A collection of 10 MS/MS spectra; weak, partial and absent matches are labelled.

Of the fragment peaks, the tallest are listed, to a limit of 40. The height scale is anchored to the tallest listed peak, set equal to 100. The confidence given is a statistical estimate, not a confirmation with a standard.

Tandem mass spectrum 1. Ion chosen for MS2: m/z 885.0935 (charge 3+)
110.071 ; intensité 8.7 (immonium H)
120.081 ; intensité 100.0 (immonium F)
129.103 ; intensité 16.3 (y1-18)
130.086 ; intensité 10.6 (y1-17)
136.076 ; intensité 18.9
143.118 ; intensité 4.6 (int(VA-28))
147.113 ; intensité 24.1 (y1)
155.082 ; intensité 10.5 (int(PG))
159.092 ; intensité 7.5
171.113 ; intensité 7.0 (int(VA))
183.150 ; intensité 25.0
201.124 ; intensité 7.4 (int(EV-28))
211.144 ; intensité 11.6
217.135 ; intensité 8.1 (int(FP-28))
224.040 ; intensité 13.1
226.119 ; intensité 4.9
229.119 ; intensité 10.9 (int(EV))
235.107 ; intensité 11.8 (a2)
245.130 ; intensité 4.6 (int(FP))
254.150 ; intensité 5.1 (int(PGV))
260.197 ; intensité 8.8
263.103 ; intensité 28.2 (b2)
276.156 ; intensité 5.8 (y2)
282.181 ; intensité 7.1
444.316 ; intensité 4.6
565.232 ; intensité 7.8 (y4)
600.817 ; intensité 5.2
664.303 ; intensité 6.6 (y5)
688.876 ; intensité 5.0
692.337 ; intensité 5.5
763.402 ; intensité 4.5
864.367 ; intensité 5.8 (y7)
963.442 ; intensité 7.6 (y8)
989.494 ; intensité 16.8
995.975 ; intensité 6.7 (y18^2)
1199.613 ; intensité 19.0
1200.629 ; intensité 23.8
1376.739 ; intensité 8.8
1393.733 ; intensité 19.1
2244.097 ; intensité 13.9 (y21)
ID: FDFPGVSSVFVSGHNLVAEVC[+71.0371]DEK 90%
Source protein: Bifunctional cytochrome P450/NADPH--P450 reductase 2 (cypB, O08336)

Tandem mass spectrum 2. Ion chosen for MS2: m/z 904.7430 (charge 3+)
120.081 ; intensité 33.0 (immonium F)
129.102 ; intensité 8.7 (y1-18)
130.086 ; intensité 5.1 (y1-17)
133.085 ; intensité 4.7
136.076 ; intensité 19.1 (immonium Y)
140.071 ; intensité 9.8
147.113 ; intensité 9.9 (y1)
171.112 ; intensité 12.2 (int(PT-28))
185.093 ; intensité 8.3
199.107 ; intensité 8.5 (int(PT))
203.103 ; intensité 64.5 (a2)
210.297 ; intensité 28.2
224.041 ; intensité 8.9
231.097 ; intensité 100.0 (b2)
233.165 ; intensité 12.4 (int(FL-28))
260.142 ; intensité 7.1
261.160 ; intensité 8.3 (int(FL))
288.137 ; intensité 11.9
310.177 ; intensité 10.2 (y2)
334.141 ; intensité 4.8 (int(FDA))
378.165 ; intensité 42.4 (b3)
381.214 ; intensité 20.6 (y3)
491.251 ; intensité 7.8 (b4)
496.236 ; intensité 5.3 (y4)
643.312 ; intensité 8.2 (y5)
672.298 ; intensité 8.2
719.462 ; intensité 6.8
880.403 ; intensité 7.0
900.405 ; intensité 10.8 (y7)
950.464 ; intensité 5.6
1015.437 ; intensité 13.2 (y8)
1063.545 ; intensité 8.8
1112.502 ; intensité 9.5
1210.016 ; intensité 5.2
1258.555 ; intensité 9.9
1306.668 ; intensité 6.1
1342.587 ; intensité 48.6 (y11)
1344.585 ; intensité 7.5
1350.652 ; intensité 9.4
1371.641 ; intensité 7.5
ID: TEFLYM[Oxidation]GRDQLPTEDEQFDAYK 99%
Formula: C120H174N28O42S; Bond coverage: 11 of 21; Source protein: Phosphoenolpyruvate-protein phosphotransferase (ptsI, P08838)

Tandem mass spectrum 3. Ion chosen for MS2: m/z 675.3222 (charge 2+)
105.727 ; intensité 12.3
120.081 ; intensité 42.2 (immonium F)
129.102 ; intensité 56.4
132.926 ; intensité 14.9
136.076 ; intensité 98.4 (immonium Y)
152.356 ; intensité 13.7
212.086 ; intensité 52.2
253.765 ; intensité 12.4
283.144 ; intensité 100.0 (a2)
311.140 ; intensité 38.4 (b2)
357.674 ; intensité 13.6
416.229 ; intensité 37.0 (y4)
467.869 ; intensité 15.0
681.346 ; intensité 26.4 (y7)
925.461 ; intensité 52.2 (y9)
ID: YFNPFGAHPSGR 90%
Formula: C63H84N18O16; Bond coverage: 4 of 11; Source protein: UDP-glucose 4-epimerase (galE, P55180)

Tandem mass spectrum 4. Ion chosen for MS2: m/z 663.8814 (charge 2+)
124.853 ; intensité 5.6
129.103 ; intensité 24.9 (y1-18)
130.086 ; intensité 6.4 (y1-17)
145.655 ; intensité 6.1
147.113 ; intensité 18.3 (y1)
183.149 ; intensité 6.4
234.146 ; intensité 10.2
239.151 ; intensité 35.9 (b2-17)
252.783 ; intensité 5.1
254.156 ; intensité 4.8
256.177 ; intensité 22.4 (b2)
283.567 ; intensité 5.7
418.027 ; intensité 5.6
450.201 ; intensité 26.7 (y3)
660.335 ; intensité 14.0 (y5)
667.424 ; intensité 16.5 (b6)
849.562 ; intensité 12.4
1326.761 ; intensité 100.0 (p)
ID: VRPSVKPIC[+71.0371]EK 90%
Source protein: Large ribosomal subunit protein bL36 (rpmJ, P20278)

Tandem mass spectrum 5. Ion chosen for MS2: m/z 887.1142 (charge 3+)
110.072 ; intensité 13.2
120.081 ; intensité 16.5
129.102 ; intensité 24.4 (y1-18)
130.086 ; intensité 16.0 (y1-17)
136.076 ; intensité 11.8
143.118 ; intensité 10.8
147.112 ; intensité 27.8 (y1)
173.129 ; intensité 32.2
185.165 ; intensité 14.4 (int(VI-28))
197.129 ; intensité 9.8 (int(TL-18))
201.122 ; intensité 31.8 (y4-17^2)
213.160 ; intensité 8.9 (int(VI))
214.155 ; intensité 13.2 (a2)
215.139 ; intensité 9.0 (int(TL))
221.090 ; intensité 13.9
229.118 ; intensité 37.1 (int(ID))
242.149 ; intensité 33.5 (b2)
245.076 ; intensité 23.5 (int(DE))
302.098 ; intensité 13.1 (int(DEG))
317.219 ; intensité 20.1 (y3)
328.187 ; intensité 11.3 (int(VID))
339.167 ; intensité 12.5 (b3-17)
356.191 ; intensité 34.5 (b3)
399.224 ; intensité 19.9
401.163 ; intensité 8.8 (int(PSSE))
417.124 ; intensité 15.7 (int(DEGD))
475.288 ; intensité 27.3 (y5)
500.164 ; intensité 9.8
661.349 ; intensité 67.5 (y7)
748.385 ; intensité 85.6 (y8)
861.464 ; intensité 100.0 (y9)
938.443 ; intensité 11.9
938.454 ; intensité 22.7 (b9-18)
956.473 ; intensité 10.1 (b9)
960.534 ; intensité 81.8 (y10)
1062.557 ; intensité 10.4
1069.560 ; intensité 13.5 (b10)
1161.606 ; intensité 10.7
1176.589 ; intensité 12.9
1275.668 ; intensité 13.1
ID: QLNPSSETVIDEGDTLVISGEGTGLK 90%
Formula: C112H187N29O45; Bond coverage: 11 of 25; Source protein: Uncharacterized protein YrvC (yrvC, O32046)

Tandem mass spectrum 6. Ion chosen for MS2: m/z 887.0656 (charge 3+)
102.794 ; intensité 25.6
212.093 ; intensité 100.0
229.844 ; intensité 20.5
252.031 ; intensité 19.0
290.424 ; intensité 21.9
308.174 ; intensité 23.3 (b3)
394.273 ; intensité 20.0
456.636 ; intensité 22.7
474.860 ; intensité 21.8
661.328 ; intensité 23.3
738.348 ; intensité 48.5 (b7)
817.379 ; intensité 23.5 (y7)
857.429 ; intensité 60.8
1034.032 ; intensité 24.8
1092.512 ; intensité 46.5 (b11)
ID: HGLPGEFPADAM[Oxidation]EQASSTPDTIDEK 60% or something else 40%

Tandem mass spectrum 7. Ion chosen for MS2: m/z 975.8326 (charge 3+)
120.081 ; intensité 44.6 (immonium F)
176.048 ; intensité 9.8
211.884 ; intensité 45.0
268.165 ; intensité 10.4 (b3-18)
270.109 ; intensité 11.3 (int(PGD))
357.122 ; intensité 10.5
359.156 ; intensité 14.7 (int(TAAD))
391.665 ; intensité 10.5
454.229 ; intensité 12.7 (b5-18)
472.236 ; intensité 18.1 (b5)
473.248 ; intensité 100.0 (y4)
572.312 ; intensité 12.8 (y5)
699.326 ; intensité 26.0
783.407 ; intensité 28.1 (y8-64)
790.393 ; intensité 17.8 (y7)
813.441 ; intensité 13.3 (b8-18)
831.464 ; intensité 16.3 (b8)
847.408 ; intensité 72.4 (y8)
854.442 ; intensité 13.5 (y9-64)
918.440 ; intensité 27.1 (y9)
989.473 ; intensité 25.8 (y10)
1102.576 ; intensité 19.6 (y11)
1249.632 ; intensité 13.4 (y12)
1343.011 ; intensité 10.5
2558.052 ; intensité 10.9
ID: LTAADIFVPGDISSAAFFLAAGAM[Oxidation]VPNSR 90%
Formula: C132H205N33O40S; Bond coverage: 10 of 28; Source protein: 3-phosphoshikimate 1-carboxyvinyltransferase (aroA, P20691)

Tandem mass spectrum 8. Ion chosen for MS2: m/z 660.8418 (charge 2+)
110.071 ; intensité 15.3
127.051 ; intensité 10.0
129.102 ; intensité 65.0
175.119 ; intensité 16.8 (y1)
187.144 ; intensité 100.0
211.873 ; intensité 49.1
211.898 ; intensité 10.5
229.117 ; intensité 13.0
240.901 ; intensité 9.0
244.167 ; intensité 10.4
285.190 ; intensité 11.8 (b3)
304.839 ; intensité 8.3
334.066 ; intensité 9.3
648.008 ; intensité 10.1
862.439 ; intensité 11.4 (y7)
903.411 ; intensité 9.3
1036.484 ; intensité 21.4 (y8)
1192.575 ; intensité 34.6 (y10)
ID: KGVC[+71.0371]SILC[+71.0371]AER 90%
Source protein: Sulfite reductase [NADPH] flavoprotein alpha-component (cysJ, O32214)

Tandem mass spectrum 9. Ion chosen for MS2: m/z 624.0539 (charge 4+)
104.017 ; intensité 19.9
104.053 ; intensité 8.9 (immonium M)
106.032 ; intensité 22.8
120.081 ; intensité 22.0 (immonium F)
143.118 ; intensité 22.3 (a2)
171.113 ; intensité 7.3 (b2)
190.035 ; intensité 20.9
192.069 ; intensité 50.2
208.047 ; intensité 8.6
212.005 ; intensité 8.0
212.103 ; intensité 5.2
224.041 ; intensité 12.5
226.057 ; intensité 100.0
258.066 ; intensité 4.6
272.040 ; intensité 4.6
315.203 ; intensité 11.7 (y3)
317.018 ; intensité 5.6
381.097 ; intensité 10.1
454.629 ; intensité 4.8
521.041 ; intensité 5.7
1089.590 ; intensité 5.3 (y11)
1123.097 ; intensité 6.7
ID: GLFSNEAGMGSAPNAAATAHVSHPAK 60% or something else 40%

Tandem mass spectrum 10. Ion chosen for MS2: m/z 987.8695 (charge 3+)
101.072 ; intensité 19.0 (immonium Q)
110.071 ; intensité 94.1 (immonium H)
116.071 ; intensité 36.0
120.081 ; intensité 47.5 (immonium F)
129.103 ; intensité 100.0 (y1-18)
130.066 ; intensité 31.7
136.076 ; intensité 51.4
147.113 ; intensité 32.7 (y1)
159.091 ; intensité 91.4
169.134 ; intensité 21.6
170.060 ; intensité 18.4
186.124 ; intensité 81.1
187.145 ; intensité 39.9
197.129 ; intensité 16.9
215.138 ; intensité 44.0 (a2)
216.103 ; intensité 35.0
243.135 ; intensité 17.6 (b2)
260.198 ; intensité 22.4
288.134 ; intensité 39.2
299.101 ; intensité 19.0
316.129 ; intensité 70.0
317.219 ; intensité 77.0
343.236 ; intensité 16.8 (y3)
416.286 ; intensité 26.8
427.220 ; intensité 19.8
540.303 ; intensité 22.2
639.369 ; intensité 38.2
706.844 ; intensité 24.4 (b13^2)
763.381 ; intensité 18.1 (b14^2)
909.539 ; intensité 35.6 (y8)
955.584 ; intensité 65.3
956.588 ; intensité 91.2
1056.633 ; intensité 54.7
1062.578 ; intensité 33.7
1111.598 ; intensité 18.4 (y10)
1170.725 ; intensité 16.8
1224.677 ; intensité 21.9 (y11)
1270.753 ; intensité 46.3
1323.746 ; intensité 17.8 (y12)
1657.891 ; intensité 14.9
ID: ELGQDKADIFSAHLLVLSDPELLNPVK 90%
Formula: C134H217N33O42; Bond coverage: 9 of 26; Source protein: Phosphoenolpyruvate-protein phosphotransferase (ptsI, P08838)

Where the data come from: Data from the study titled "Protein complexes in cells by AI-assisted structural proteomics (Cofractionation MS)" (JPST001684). The sample was sourced from Bacillus subtilis subsp. subtilis str. 168. Proteins were proteolysed with trypsin. Data were collected on Q Exactive.